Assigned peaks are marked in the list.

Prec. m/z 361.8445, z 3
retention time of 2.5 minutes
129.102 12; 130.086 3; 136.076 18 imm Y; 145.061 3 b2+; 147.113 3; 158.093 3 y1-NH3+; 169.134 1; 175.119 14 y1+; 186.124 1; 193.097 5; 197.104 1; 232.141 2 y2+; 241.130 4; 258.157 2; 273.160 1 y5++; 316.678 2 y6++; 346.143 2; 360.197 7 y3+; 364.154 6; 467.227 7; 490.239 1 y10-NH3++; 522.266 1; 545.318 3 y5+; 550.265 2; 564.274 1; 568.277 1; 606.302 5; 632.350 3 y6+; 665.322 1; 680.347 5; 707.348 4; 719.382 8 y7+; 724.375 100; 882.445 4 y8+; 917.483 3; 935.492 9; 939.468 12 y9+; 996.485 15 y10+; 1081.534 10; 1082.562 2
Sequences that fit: {"SGGYSSGKQGR": "50%", "GSGYSSGKQGR": "50%"}
Different peptides fit this precursor.
Observed mass: 1082.512 Da

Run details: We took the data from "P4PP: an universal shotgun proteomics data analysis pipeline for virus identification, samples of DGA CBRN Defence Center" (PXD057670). The sample: strain: Vero; material: cell culture supernatant; extract: SP3 bead-based trypsin digest. The sample was digested using trypsin. Instrument of acquisition: Q Exactive.